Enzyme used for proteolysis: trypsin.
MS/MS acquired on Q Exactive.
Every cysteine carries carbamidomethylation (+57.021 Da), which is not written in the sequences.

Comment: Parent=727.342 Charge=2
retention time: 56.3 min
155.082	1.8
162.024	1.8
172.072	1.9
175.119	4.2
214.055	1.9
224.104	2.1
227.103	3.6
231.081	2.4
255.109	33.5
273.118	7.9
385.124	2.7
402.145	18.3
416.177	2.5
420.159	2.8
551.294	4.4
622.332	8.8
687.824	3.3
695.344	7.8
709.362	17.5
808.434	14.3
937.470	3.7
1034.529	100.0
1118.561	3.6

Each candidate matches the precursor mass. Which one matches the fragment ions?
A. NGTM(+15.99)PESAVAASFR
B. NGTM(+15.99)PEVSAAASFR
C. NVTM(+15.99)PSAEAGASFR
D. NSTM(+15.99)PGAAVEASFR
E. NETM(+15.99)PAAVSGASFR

Answer: B

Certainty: 99%
Labelled peaks: b2 172.072, y1 175.119, internal PE 227.103, b3-H2O 255.109, b3 273.118, b4-H2O 402.145, b4 420.159, y5 551.294, y6 622.332, precursor-CH4SO++ 695.344, y7 709.362, y8 808.434, y9 937.470, y10 1034.529